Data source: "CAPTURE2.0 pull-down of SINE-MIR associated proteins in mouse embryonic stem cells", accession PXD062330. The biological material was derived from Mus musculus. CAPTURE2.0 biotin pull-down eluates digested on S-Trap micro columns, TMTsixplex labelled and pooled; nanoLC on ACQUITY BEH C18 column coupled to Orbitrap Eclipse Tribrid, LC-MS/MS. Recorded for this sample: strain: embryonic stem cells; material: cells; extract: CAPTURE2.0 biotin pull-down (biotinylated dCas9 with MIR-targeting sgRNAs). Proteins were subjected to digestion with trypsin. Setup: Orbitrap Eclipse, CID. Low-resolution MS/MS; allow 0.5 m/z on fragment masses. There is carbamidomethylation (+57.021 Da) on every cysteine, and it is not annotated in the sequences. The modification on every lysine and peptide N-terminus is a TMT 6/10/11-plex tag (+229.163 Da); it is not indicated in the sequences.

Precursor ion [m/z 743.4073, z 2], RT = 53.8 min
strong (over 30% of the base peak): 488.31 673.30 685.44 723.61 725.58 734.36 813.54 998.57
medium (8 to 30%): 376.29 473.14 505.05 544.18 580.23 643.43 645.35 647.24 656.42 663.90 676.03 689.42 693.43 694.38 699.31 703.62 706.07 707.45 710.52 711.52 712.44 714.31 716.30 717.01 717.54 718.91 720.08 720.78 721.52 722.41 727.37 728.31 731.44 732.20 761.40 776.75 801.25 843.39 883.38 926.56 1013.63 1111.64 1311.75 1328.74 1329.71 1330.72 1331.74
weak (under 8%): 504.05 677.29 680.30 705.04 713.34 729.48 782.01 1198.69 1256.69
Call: GGEAEPLDLSLR (confidence 99%)
Modified residues: only the fixed ones; Elemental formula: C61[13C]4H109N16[15N]O22; Calculated monoisotopic mass: 1484.8038 Da; Error: -2.5 ppm; Explained intensity: 37%; Bonds covered: 8 of 11; Order not fixed by the main ion series: G1-E3, P6-L7
Interpreted peaks: b3 at 473.14, y4 at 488.31, b4 at 544.18, a5 at 645.35, b5 at 673.30, p-H2O 2+ at 734.36, y7 at 813.54, b7 at 883.38, b8 at 998.57, y9 at 1013.63, b9 at 1111.64, b10 at 1198.69, b11 at 1311.75